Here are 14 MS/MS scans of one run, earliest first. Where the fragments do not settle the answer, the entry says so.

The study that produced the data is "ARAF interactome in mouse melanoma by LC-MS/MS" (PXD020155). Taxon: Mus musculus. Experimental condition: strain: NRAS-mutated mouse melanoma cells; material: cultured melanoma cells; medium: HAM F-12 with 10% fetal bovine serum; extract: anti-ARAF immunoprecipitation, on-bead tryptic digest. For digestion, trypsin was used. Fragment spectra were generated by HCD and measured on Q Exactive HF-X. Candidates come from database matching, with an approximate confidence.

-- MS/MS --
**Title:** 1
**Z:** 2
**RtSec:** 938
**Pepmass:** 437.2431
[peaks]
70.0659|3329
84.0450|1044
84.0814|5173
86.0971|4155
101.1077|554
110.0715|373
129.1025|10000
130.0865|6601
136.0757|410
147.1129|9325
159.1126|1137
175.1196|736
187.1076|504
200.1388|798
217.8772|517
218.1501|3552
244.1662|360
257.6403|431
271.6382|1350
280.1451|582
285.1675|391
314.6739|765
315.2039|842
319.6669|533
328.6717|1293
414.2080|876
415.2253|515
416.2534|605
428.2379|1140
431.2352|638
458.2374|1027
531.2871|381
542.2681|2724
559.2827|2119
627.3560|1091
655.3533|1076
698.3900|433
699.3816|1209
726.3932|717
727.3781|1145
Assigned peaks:
129.1025,y1-H2O
147.1129,y1
130.0865,y1-NH3
84.0814,imm. K-NH3
218.1501,y2
70.0659,imm. P
559.2827,b5
328.6717,b6^2
699.3816,a7
727.3781,b7
428.2379,precursor-H2O^2
159.1126,a2
458.2374,b4
315.2039,y3
200.1388,y2-H2O
416.2534,y4
280.1451,b5^2
101.1077,imm. K
319.6669,b6-H2O^2
187.1076,b2
531.2871,a5
Proposed sequence: SVRDTPAK - 99%
Elemental formula: C36H64N12O13; Matched intensity: 74%; Cleavages seen: 5 of 7; From protein: Nucleophosmin (Npm1, Q61937); Protein positions: 194-201; Taxon: Mus musculus; Stretches of unproven order: S1-V2, R3-D4

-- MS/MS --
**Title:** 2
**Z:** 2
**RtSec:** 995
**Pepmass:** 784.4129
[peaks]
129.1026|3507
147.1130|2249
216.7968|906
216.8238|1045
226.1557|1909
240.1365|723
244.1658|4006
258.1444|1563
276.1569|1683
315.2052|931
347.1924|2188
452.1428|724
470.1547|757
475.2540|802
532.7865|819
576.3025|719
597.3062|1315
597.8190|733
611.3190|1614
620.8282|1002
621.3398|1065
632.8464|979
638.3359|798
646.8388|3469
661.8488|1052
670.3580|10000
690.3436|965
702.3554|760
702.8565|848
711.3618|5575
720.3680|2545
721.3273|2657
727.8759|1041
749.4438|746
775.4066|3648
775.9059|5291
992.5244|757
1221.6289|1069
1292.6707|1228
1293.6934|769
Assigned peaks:
670.3580,y12^2
711.3618,b13^2
775.9059,precursor-NH3^2
775.4066,precursor-H2O^2
129.1026,y1-H2O
646.8388,b12^2
147.1130,y1
347.1924,y3
276.1569,y2
611.3190,b11^2
258.1444,y2-H2O
1292.6707,b12
1221.6289,b11
621.3398,b5
661.8488,y12-NH3^2
727.8759,y13^2
620.8282,y11^2
690.3436,y7
702.8565,b13-NH3^2
475.2540,y5
638.3359,b12-NH3^2
702.3554,b13-H2O^2
992.5244,b8
749.4438,b6
576.3025,y6
Proposed sequence: IDVHRKENTGAAEK - 99%
Elemental formula: C65H110N22O23; Matched intensity: 72%; Cleavages seen: 11 of 13; From protein: Insulin-like growth factor 2 mRNA-binding protein 3 (Igf2bp3, Q9CPN8); Protein positions: 229-242; Taxon: Mus musculus; Stretches of unproven order: H4-R5, G10-A11

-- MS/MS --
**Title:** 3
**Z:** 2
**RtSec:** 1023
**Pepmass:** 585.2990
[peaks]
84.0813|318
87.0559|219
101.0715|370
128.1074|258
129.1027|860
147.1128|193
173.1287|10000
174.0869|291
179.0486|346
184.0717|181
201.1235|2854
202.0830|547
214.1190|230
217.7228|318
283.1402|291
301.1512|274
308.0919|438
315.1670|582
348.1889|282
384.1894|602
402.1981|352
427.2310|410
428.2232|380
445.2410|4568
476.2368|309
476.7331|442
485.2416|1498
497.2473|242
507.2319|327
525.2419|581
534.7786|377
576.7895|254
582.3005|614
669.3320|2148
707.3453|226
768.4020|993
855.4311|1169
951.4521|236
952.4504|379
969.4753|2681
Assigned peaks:
173.1287,a2
445.2410,y5
201.1235,b2
969.4753,y10
669.3320,y7
485.2416,y10^2
855.4311,y9
768.4020,y8
129.1027,y1-H2O
582.3005,y6
384.1894,b4-H2O
315.1670,b3
202.0830,int(NS)
476.7331,y10-NH3^2
427.2310,y5-H2O
428.2232,y9^2
952.4504,y10-NH3
534.7786,y11^2
402.1981,b4
84.0813,imm. K-NH3
476.2368,y10-H2O^2
174.0869,int(NS-CO)
283.1402,y6-NH3^2
348.1889,y4
301.1512,int(VNS)
576.7895,precursor-NH3^2
214.1190,int(VN)
707.3453,b7-H2O
87.0559,imm. N
147.1128,y1
184.0717,int(NS-H2O)
Proposed sequence: TVNSVSHPGSGK - 99%
Elemental formula: C48H80N16O18; Matched intensity: 92%; Cleavages seen: 9 of 11; From protein: Treacle protein (Tcof1, O08784); Protein positions: 133-144; Taxon: Mus musculus; Stretches of unproven order: G9-G11

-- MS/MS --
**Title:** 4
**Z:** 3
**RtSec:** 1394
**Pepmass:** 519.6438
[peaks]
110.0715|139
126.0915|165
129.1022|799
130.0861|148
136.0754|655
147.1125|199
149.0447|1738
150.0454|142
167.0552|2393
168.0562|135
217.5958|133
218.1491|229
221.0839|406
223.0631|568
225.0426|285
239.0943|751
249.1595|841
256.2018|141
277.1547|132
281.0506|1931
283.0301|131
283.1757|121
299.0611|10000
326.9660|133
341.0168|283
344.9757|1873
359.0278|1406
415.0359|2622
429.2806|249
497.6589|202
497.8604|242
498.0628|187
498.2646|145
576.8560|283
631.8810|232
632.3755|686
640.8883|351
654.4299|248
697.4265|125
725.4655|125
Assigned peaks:
249.1595,a2
129.1022,y1-H2O
632.3755,y12-NH3^2
136.0754,imm. Y
640.8883,y12^2
576.8560,y11^2
429.2806,y4
654.4299,y6
631.8810,y12-H2O^2
147.1125,y1
130.0861,y1-NH3
277.1547,b2
725.4655,y7
697.4265,y13^2
Proposed sequence: YIQGLEKAPKPGKK - 90%
Elemental formula: C72H121N19O19; Matched intensity: 16%; Cleavages seen: 7 of 13; From protein: Eukaryotic translation initiation factor 2D (Eif2d, Q61211); Protein positions: 557-570; Taxon: Mus musculus; Stretches of unproven order: G4-K7, P9-K10, P11-K13

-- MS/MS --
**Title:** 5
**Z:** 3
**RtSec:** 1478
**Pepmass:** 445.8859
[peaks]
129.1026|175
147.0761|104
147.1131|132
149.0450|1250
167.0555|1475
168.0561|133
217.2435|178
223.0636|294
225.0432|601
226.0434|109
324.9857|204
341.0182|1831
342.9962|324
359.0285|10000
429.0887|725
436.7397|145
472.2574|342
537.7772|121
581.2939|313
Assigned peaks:
472.2574,y9^2
581.2939,y11^2
436.7397,y8^2
537.7772,y10^2
147.0761,a2
Proposed sequence: SSSMAAGLERNGR - 90%
Elemental formula: C51H90N20O20S; Matched intensity: 6%; Cleavages seen: 4 of 12; From protein: BAR/IMD domain-containing adapter protein 2 (Baiap2, Q8BKX1); Protein positions: 365-377; Taxon: Mus musculus; Stretches of unproven order: A6-R13

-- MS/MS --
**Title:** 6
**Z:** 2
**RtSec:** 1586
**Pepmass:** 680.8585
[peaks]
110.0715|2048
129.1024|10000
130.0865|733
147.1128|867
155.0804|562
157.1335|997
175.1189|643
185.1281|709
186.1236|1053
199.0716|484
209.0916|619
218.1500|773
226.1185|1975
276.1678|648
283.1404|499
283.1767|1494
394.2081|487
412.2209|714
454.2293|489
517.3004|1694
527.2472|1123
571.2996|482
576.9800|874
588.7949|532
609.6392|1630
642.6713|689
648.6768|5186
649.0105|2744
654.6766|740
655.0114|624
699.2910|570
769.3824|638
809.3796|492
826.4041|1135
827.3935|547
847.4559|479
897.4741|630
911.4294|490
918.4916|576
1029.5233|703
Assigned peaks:
826.4041,b8-NH3
157.1335,a2
185.1281,b2
1029.5233,y9-H2O
276.1678,y2
175.1189,y1
918.4916,y8
588.7949,y10^2
847.4559,y7
Proposed sequence: ALEEANSKLETR - 90%
Elemental formula: C56H97N17O22; Matched intensity: 13%; Cleavages seen: 5 of 11; From protein: Keratin, type I cytoskeletal 23 (Krt23, Q99PS0); Protein positions: 92-103; Taxon: Mus musculus; Stretches of unproven order: A1-L2, N6-E10

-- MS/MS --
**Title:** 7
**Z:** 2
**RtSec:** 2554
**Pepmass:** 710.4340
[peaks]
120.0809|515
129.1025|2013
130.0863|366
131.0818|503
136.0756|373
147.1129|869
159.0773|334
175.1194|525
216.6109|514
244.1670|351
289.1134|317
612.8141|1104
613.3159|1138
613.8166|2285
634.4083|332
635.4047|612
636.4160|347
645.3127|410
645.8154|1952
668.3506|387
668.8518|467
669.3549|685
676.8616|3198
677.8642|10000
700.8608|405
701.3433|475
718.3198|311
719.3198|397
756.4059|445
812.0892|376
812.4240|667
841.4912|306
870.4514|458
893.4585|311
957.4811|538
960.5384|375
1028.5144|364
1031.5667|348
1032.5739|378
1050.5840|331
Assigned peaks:
129.1025,y1-H2O
147.1129,y1
120.0809,imm. F
1032.5739,y10-H2O
130.0863,y1-NH3
1050.5840,y10
Proposed sequence: KLKEVFSIAGTVK - 60%

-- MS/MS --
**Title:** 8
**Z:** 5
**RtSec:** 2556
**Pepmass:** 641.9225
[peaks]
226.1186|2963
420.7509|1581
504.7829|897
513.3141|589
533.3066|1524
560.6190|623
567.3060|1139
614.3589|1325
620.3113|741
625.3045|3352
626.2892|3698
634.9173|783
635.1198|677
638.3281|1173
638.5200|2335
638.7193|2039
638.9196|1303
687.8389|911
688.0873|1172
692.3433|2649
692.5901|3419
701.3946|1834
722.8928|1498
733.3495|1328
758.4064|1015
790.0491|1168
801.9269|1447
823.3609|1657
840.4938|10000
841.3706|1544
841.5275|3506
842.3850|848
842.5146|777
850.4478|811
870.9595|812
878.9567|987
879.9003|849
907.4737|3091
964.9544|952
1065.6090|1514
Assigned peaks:
638.5200,precursor-NH3^5
638.7193,precursor-NH3^5 13C
701.3946,y6
733.3495,b20^3
614.3589,y5
638.9196,precursor-NH3^5 13C2
790.0491,b22^3
504.7829,y9^2
560.6190,y15^3
513.3141,y4
Proposed sequence: [-17.0265]-QLSKPLSERTNSSDSERSPDLGHSTQIPR - 60%

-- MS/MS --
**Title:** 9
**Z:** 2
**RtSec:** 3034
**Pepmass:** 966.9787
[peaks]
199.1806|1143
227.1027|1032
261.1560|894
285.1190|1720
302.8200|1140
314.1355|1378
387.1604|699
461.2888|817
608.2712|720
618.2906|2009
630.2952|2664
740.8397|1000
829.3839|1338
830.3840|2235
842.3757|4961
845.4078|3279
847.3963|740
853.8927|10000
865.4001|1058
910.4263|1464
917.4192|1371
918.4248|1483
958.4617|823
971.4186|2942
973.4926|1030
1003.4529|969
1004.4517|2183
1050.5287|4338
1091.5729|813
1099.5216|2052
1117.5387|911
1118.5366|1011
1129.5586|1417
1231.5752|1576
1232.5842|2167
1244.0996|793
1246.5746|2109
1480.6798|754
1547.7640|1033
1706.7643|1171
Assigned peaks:
853.8927,y15^2
842.3757,y8
971.4186,y9
630.2952,y6
1246.5746,y11
1099.5216,y10
910.4263,y16^2
314.1355,int(PES)
1706.7643,y15
199.1806,a2
227.1027,int(PE)
740.8397,y13^2
958.4617,precursor-NH3^2
1091.5729,b9
1480.6798,y13
608.2712,int(PESFF)
Proposed sequence: ILPESFFKEPDSGSHSR - 99%
Elemental formula: C86H129N23O28; Matched intensity: 49%; Cleavages seen: 8 of 16; From protein: WW domain-containing transcription regulator protein 1 (Wwtr1, Q9EPK5); Protein positions: 47-63; Taxon: Mus musculus; Stretches of unproven order: P3-E4, S5-F6, P10-D11, S12-R17
Likely also present: NGNTNSLNLSSPNPMENK [z=2] - y2 261.1560, b4 387.1604, y5 618.2906, y7 829.3839, y9 1003.4529

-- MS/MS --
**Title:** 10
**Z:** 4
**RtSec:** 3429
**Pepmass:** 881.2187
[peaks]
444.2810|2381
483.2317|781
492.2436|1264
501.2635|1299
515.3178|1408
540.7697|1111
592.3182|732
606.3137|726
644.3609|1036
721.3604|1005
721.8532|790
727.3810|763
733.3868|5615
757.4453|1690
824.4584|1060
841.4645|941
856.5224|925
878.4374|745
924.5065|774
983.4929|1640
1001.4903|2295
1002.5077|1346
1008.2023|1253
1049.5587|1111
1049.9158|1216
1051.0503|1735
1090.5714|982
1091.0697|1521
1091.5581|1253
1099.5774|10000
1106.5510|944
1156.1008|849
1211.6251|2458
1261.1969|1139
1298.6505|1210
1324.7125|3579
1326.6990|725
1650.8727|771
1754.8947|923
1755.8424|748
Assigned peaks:
1099.5774,y21^2
733.3868,y21^3
1324.7125,b14
1211.6251,b13
444.2810,y4
1001.4903,b11
1051.0503,y20^2
757.4453,y7
1091.0697,y21-NH3^2
515.3178,y5
501.2635,b5
492.2436,b11-H2O^2
1261.1969,y24^2
540.7697,b12-H2O^2
644.3609,y6
1090.5714,y21-H2O^2
856.5224,y8
606.3137,b13^2
Proposed sequence: VGSEKPGATSSPLLPPDHTPKPSGAEQVLEAPLSK - 90%
Elemental formula: C155H253N41O52; Matched intensity: 66%; Cleavages seen: 10 of 34; From protein: E3 ubiquitin-protein ligase ZNF598 (Znf598, Q80YR4); Protein positions: 588-622; Taxon: Mus musculus; Stretches of unproven order: V1-K5, P6-S11, P12-L13, P16-Q27, P32-K35

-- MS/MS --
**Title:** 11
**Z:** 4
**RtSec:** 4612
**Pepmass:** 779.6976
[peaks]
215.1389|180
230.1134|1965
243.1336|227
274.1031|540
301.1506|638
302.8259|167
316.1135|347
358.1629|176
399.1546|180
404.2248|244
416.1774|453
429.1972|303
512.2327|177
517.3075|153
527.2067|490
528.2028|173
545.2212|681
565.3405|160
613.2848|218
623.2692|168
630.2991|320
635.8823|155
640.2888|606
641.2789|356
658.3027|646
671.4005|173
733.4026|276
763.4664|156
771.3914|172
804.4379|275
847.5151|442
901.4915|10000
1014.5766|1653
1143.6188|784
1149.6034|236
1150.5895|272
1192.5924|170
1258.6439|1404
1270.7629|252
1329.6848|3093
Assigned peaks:
847.5151,y17^2
1270.7629,y12
243.1336,b2
215.1389,a2
671.4005,y13^2
565.3405,y17^3
763.4664,y15^2
635.8823,y12^2
Proposed sequence: LEFLHKTPVEEVPAAIAPFQGRVLIGVGK - 60%

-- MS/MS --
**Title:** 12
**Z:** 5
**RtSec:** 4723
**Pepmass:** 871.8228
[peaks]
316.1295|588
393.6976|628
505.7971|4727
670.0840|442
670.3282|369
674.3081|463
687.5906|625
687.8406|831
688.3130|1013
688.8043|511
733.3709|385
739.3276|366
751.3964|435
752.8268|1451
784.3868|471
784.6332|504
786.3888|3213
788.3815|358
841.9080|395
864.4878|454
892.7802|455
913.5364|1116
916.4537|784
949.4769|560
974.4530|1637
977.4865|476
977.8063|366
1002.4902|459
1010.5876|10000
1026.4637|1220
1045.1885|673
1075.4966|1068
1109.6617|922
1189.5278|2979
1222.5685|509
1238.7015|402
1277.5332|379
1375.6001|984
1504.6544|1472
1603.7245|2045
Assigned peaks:
786.3888,y6
974.4530,y8
1075.4966,y9
916.4537,b24^3
1045.1885,b28^3
393.6976,y6^2
949.4769,b25^3
1222.5685,y10
892.7802,b23^3
Proposed sequence: KEKERPEISPPSDFEHTIHVGFDAVTGEFTGMPEQWAR - 60%
Likely also present: NLGYRDSGYYWEVPPSEVQLLK [z=3] - y8 913.5364, y9 1010.5876, b9 1026.4637, y10 1109.6617, b10 1189.5278, y11 1238.7015, b11 1375.6001, b12 1504.6544, b13 1603.7245

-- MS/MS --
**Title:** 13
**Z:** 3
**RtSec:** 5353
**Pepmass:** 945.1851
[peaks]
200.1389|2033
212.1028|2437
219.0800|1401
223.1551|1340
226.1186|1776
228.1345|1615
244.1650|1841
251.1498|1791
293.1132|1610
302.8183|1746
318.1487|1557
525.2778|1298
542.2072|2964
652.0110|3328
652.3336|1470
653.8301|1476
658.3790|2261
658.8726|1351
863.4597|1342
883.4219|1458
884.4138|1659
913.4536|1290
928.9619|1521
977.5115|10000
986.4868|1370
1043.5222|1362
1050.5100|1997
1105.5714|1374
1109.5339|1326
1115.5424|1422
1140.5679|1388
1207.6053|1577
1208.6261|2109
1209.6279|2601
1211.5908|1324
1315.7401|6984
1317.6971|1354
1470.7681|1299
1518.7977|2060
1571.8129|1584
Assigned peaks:
977.5115,y16-NH3^2
1315.7401,y11
658.3790,y11^2
1518.7977,b13
653.8301,b11^2
863.4597,b8
525.2778,b5
Proposed sequence: GVRPDPLQQWELVPIEVFEARQVK - 60%

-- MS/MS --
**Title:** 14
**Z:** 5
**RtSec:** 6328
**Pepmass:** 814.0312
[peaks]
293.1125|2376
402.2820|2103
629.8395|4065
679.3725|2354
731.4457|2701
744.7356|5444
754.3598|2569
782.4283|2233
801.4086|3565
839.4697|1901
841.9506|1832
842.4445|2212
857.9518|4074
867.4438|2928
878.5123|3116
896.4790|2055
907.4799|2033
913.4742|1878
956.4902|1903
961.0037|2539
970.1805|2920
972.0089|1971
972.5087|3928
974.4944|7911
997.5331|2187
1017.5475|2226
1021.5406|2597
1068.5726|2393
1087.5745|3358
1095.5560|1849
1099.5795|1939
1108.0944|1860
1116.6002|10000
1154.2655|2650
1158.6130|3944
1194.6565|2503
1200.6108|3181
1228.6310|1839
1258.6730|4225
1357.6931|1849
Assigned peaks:
974.4944,b9
1258.6730,y10
857.9518,y14^2
629.8395,y10^2
1158.6130,b11
972.5087,y16^2 13C
801.4086,y13^2
1087.5745,b10
970.1805,y25^3
1021.5406,y17^2
679.3725,y11^2
402.2820,y3
907.4799,y15^2
972.0089,y16^2
956.4902,b18^2
Proposed sequence: KTVTAWDTAIAPLDGEELIVEVLEDVPLTM[+15.9949]HNFVRK - 90%
Elemental formula: C183H293N45O57S; Matched intensity: 43%; Cleavages seen: 12 of 35; From protein: Serine/threonine-protein kinase A-Raf (Araf, P04627); Protein positions: 69-104; Taxon: Mus musculus; Stretches of unproven order: K1-A9, P12-L18, E24-D25, P27-F33, V34-K36